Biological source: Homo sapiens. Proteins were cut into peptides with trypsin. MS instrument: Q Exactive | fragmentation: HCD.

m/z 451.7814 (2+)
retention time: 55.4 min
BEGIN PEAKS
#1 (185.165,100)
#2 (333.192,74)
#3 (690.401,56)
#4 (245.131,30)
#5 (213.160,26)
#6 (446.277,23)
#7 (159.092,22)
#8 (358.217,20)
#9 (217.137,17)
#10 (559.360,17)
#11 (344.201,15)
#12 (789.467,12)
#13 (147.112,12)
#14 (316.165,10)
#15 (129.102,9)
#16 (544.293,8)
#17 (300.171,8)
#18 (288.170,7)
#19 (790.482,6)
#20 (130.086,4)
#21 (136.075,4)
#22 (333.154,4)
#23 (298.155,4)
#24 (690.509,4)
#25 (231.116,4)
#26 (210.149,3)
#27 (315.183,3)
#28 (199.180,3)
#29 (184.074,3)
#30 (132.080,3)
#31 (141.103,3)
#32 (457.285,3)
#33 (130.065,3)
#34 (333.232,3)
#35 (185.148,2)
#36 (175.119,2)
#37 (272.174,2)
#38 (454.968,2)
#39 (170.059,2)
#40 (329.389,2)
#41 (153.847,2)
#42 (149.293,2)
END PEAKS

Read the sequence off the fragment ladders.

From precursor m/z 451.7814 and charge 2+, the neutral mass comes to 901.548 Da.

Reading the y ions from the C-terminus, with water plus a proton (19.018) as the start:
y1 147.112: +128.094 = K
y2 333.192: +186.080 = W
y3 446.277: +113.085 = L/I
y4 559.360: +113.083 = L/I
y5 690.401: +131.041 = M
y6 789.467: +99.066 = V
Delta mass, final y ion to intact peptide (MH+): 113.09 = L/I

Take a proton (1.007) as the start and read the b series from the N-terminus:
b2 213.160: +212.153 = a gap (could be L/I + V, in either order)
b3 344.201: +131.041 = M
b4 457.285: +113.084 = L/I
MH+ - H2O - last b ion: 427.26 = a gap (residues unknown)

LVMLIWK is the matched peptide, and its calculated mass is 901.546 Da. The ladders do not distinguish L from I.

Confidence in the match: 99%
Peak annotations:
m/z 185.17: a2
m/z 333.19: y2
m/z 690.40: y5
m/z 245.13: internal-ML
m/z 213.16: b2
m/z 446.28: y3
m/z 159.09: immonium W
m/z 358.22: internal-MLI
m/z 217.14: internal-ML-CO
m/z 559.36: y4
m/z 344.20: b3
m/z 789.47: y6
m/z 147.11: y1
m/z 316.17: y2-NH3
m/z 129.10: y1-H2O
m/z 544.29: internal-MLIW
m/z 300.17: internal-IW
m/z 130.09: y1-NH3
m/z 231.12: internal-VM
m/z 315.18: y2-H2O
m/z 457.29: b4
m/z 272.17: internal-IW-CO